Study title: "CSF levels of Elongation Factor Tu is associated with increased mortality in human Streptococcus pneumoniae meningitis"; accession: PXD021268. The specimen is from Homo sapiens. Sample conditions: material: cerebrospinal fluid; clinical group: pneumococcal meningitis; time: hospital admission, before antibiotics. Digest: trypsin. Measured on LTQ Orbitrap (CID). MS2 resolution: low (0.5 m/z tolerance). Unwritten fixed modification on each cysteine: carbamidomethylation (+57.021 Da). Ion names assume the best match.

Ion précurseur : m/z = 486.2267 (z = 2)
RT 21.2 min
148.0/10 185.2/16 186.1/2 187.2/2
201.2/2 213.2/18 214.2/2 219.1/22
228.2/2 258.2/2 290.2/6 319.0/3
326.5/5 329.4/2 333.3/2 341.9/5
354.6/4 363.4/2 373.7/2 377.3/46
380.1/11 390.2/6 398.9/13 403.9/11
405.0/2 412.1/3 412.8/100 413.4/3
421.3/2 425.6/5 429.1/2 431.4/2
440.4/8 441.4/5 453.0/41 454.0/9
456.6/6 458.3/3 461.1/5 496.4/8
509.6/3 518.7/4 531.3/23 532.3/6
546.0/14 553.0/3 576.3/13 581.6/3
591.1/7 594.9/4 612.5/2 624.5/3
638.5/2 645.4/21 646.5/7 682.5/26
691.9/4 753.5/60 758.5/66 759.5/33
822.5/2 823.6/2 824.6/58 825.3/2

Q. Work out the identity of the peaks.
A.
148.0	y1
219.1	y2
290.2	y3
758.5	y8
213.2	b5 2+
496.4	b6
682.5	b7
753.5	b8
377.3	b8 2+
824.6	b9
412.8	b9 2+
201.2	y2-H2O
458.3	y4-H2O
759.5	y8 iso1

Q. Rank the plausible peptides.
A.
  RGPGGAWAAE 0.99

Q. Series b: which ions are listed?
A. b5, b6, b7, b8 and b9.

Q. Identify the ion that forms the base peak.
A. The ion at m/z 412.8 is b9 2+, corresponding to the first 9 residues (RGPGGAWAA), charge 2+.

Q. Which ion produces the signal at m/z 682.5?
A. The ion b7 accounts for m/z 682.5: the first 7 residues (RGPGGAW), charge 1+.